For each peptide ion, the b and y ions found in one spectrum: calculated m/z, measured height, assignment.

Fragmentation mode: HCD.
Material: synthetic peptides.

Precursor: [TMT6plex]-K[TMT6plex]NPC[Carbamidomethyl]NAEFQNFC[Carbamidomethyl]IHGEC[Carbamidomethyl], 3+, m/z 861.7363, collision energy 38
179.048 | 31 [y(1)]
294.218 | 6 [b(1) 2+]
351.239 | 21 [b(2) 2+]
365.113 | 5 [y(3)]
399.766 | 4 [b(3) 2+]
479.781 | 17 [b(4) 2+]
502.171 | 46 [y(4)]
536.802 | 45 [b(5) 2+]
572.321 | 35 [b(6) 2+]
587.428 | 20 [b(1)]
615.255 | 4 [y(5)]
636.842 | 100 [b(7) 2+]
701.471 | 20 [b(2)]
710.376 | 37 [b(8) 2+]
774.406 | 39 [b(9) 2+]
775.286 | 2 [y(6)]
831.427 | 48 [b(10) 2+]
904.961 | 15 [b(11) 2+]
922.355 | 1 [y(7)]
958.554 | 2 [b(4)]
984.977 | 8 [b(12) 2+]
1036.397 | 2 [y(8)]
1041.519 | 2 [b(13) 2+]
1072.597 | 4 [b(5)]
1143.635 | 4 [b(6)]
1272.677 | 6 [b(7)]
1419.745 | 3 [b(8)]

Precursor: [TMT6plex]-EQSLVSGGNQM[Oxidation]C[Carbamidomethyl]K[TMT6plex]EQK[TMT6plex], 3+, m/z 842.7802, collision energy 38
359.213 | 94 [b(1)]
376.276 | 54 [y(1)]
487.271 | 52 [b(2)]
495.821 | 32 [y(4) 2+]
504.334 | 54 [y(2)]
574.303 | 73 [b(3)]
575.836 | 23 [y(5) 2+]
633.377 | 35 [y(3)]
649.354 | 4 [y(6) 2+]
687.387 | 100 [b(4)]
713.383 | 2 [y(7) 2+]
770.405 | 3 [y(8) 2+]
786.456 | 92 [b(5)]
827.426 | 6 [y(10) 2+]
870.942 | 10 [y(11) 2+]
873.488 | 28 [b(6)]
920.477 | 2 [y(12) 2+]
930.509 | 12 [b(7)]
987.531 | 13 [b(8)]
990.635 | 9 [y(4)]
1012.003 | 4 [b(14) 2+]
1076.032 | 5 [b(15) 2+]
1084.564 | 3 [y(15) 2+]
1101.574 | 16 [b(9)]
1150.665 | 11 [y(5)]
1229.632 | 8 [b(10)]

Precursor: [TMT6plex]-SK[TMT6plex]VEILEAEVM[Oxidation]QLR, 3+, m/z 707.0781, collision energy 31
175.119 | 22 [y(1)]
288.203 | 6 [y(2)]
317.202 | 3 [b(1)]
337.734 | 9 [b(2) 2+]
387.268 | 13 [b(3) 2+]
416.262 | 6 [y(3)]
451.789 | 100 [b(4) 2+]
508.331 | 66 [b(5) 2+]
563.297 | 7 [y(4)]
564.873 | 72 [b(6) 2+]
629.395 | 95 [b(7) 2+]
662.365 | 20 [y(5)]
664.913 | 42 [b(8) 2+]
729.434 | 86 [b(9) 2+]
778.969 | 34 [b(10) 2+]
791.408 | 12 [y(6)]
852.486 | 14 [b(11) 2+]
862.445 | 26 [y(7)]
902.016 | 5 [y(13) 2+]
902.571 | 6 [b(4)]
916.516 | 10 [b(12) 2+]
973.058 | 11 [b(13) 2+]
991.488 | 29 [y(8)]
1015.655 | 5 [b(5)]
1104.572 | 20 [y(9)]
1128.739 | 4 [b(6)]
1217.656 | 14 [y(10)]
1257.782 | 5 [b(7)]
1346.698 | 3 [y(11)]

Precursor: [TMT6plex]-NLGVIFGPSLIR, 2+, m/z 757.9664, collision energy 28
175.119 | 88 [y(1)]
288.203 | 8 [y(2)]
344.213 | 98 [b(1)]
401.287 | 5 [y(3)]
457.297 | 100 [b(2)]
514.319 | 34 [b(3)]
586.364 | 3 [y(11) 2+]
613.387 | 77 [b(4)]
642.393 | 37 [y(6)]
726.471 | 56 [b(5)]
789.462 | 35 [y(7)]
873.540 | 27 [b(6)]
902.546 | 29 [y(8)]
930.561 | 17 [b(7)]
1001.614 | 9 [y(9)]
1058.636 | 33 [y(10)]
1114.646 | 2 [b(9)]
1171.720 | 17 [y(11)]
1227.730 | 4 [b(10)]
1340.814 | 6 [b(11)]

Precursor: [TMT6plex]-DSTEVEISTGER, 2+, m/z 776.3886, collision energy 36
175.119 | 48 [y(1)]
304.162 | 2 [y(2)]
345.197 | 38 [b(1)]
361.183 | 6 [y(3)]
432.229 | 13 [b(2)]
462.231 | 6 [y(4)]
533.277 | 8 [b(3)]
549.263 | 13 [y(5)]
662.319 | 67 [b(4)]
761.388 | 45 [b(5)]
791.389 | 13 [y(7)]
890.430 | 100 [b(6)]
1003.515 | 23 [b(7)]
1019.500 | 10 [y(9)]
1090.547 | 10 [b(8)]
1120.548 | 12 [y(10)]
1191.594 | 2 [b(9)]
1207.580 | 41 [y(11)]
1248.616 | 5 [b(10)]
1377.658 | 17 [b(11)]

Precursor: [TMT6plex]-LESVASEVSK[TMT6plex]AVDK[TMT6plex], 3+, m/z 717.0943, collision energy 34
343.254 | 34 [b(1)]
376.276 | 100 [y(1)]
472.297 | 33 [b(2)]
491.303 | 21 [y(2)]
509.837 | 13 [y(5) 2+]
553.353 | 29 [y(6) 2+]
559.329 | 13 [b(3)]
590.371 | 23 [y(3)]
602.887 | 36 [y(7) 2+]
658.397 | 19 [b(4)]
661.408 | 31 [y(4)]
667.408 | 9 [y(8) 2+]
710.924 | 24 [y(9) 2+]
729.434 | 15 [b(5)]
744.937 | 40 [b(10) 2+]
746.443 | 40 [y(10) 2+]
780.456 | 32 [b(11) 2+]
795.977 | 11 [y(11) 2+]
816.466 | 6 [b(6)]
829.990 | 22 [b(12) 2+]
839.493 | 33 [y(12) 2+]
887.504 | 82 [b(13) 2+]
904.014 | 33 [y(13) 2+]
945.509 | 16 [b(7)]